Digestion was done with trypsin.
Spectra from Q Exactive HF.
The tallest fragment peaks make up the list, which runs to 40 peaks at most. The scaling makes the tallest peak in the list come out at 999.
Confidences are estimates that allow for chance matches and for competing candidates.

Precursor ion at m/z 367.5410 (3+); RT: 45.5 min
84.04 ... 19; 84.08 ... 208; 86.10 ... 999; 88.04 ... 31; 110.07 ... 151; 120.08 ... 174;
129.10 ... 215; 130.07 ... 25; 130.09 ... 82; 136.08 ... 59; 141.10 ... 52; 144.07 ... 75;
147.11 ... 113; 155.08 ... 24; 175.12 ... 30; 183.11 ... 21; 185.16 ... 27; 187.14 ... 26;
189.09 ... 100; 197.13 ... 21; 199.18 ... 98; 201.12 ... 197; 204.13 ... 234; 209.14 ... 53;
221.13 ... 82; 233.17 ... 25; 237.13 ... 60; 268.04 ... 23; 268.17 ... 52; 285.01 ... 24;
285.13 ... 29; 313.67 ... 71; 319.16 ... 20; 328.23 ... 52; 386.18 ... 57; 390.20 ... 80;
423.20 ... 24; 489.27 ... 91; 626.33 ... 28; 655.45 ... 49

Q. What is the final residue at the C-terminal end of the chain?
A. Lysine, symbol K.

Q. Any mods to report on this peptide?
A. None.

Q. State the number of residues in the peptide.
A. Peptide length = 10 residues.

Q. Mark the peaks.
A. 84.08: immonium K-NH3 | 86.10: immonium L/I | 88.04: immonium D | 110.07: immonium H | 120.08: immonium F | 129.10: y1-H2O | 130.09: y1-NH3 | 147.11: y1 | 199.18: a2 | 204.13: y2 | 209.14: internal-HV-CO | 237.13: internal-HV | 285.13: internal-FH | 313.67: y6++ | 319.16: y3 | 328.23: b3 | 386.18: internal-TFH | 390.20: y4 | 423.20: internal-HVAD | 489.27: y5 | 626.33: y6

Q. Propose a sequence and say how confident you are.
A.
  ILTFHVADGK (0.99)

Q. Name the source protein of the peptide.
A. FAS1 domain-containing protein (DPMN_120420, A0A9D4GN94), residues 109 to 118.